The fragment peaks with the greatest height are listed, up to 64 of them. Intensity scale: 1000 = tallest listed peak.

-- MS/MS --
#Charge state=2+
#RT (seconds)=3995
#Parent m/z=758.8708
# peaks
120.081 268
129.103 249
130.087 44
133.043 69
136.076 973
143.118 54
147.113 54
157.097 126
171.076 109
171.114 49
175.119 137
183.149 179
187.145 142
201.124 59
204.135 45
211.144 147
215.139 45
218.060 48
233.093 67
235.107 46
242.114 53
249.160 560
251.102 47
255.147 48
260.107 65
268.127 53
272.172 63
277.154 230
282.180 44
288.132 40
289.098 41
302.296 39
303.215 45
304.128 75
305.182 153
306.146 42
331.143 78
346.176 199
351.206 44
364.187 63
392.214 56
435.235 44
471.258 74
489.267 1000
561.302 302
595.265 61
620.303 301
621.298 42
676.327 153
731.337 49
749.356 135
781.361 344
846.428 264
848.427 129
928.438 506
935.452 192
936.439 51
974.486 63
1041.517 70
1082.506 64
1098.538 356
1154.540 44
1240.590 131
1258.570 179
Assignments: 147.113 is y1+ +K, 204.135 is y2+ +G, 305.182 is y3+ +T, 392.214 is y4+ +S, 489.267 is y5+ +P, 620.303 is y6+ +M, 749.356 is y7+ +E, 848.427 is y8+ +V, 935.452 is y9+ +S, 1082.506 is y10+ +F, 1240.590 is y12+ +SA, 277.154 is b2+ +LY, 364.187 is b3+ +S, 129.103 is y1-H2O+, 130.087 is y1-NH3+, 471.258 is y5-H2O+, 731.337 is y7-H2O+, 346.176 is b3-H2O+, 249.160 is a2+, 233.093 is internal YS-H2O, 235.107 is internal FS, 251.102 is internal YS, 306.146 is internal SAF, 120.081 is immonium F, 136.076 is immonium Y
Proposed peptide: LYSAFSVEMPSTGK (confidence 0.99)
PTMs: none
Calculated monoisotopic mass: 1515.7279 Da
Mass error: -0.6 ppm
Intensity explained: 54%
Bonds covered: 12 of 13
From protein: Protein-glutamine gamma-glutamyltransferase 4 (Tgm4, Q8BZH1)
Taxon: Mus musculus
Termini: one end was not made by the enzyme
Stretches of unproven order: L1-Y2

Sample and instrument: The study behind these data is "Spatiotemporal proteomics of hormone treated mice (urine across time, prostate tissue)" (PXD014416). Species of origin: Mus musculus. Sample conditions: material: prostate; treatment: untreated; time: 8 weeks. Peptides were produced with trypsin as the protease. Fragment spectra were generated by HCD and measured on Q Exactive.